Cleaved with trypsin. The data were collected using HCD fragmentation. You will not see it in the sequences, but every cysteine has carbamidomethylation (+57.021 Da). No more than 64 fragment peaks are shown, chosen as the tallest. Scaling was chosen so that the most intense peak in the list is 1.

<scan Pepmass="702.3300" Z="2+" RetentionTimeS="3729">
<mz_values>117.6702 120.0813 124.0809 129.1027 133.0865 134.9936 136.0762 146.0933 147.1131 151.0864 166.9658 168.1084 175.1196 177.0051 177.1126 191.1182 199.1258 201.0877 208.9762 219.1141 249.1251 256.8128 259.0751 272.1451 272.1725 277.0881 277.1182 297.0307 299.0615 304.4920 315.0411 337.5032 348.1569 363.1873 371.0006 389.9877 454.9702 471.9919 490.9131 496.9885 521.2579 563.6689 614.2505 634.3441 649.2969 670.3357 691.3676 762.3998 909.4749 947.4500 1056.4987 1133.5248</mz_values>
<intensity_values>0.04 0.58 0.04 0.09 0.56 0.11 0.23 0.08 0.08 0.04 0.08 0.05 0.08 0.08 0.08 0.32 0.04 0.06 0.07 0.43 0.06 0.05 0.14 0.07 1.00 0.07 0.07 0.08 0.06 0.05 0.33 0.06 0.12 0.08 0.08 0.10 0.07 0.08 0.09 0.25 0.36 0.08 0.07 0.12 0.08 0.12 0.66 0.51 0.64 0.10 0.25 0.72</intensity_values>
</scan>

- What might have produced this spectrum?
  FAEM(+15.99)FAGISASEK
Probability: 99%

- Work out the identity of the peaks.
  - 120.0813: imm(F)
- 129.1027: y1-H2O
- 147.1131: y1
- 191.1182: a2
- 201.0877: int. AE
- 219.1141: b2
- 259.0751: int. EM(+15.99)-H2O
- 277.0881: int. EM(+15.99)
- 348.1569: b3
- 363.1873: y3
- 521.2579: y5
- 634.3441: y6
- 649.2969: b6-CH4SO
- 670.3357: precursor-CH4SO 2+
- 691.3676: y7
- 762.3998: y8
- 909.4749: y9
- 1056.4987: y10

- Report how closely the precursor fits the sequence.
  The theoretical value, m/z 702.3292, yields a relative error of +1.1 ppm.

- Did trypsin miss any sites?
  It has none.

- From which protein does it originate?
  Aryl hydrocarbon receptor nuclear translocator 2 (ARNT2, Q9HBZ2), residues 495 to 507.